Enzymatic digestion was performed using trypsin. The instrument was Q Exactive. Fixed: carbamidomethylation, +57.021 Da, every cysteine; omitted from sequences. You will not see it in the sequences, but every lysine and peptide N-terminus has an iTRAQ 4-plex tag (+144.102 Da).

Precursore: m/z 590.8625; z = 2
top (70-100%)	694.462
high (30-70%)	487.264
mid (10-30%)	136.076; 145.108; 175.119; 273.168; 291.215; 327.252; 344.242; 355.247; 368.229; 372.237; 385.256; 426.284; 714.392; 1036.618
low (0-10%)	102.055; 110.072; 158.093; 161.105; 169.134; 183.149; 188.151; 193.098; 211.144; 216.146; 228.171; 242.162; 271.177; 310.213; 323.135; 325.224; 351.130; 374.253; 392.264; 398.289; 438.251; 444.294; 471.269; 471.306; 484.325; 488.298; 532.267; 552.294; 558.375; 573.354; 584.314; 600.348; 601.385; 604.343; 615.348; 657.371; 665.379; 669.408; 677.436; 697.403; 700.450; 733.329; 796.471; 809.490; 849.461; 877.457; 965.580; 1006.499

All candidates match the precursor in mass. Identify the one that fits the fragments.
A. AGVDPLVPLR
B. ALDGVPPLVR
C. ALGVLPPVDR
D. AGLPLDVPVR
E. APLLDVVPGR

Chosen: A (AGVDPLVPLR).

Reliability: 0.99
Ions assigned:
y6: 694.46
b4: 487.26
b3: 372.24
y3-NH3: 368.23
y1: 175.12
a3: 344.24
intact tag: 145.11
y3: 385.26
b2: 273.17
internal-PL: 211.14
y9: 965.58
b6: 697.40
b1: 216.15
a1: 188.15
internal-PL-CO: 183.15
y7: 809.49
b5: 584.31
b7: 796.47
y6-NH3: 677.44
internal-PLV: 310.21
y4: 484.33
y2-NH3: 271.18
a6: 669.41
y1-NH3: 158.09